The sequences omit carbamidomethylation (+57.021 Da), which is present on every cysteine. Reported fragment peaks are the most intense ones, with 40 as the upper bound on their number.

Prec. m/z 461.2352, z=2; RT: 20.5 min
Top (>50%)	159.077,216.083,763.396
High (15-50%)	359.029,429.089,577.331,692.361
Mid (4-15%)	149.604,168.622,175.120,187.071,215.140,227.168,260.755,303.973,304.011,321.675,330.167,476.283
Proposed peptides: {"SAADTSLTR": "near certain, 99%"}
Monoisotopic mass: 920.4563 Da
Error: -0.5 ppm
Species: Danio rerio
Precursor neutral mass: 920.456 Da
Order not fixed by the main ion series: S1-A2, S6-T8
Fragment ions:
mz,ion
763.396,y(7)
159.077,b(2)
692.361,y(6)
577.331,y(5)
476.283,y(4)
175.120,y(1)
187.071,int. AD
215.140,int. LT

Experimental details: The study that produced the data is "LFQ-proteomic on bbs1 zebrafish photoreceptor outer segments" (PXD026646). The sample derives from Danio rerio. The proteins underwent trypsin digestion. The instrument in this experiment was Q Exactive HF; ions were fragmented by HCD.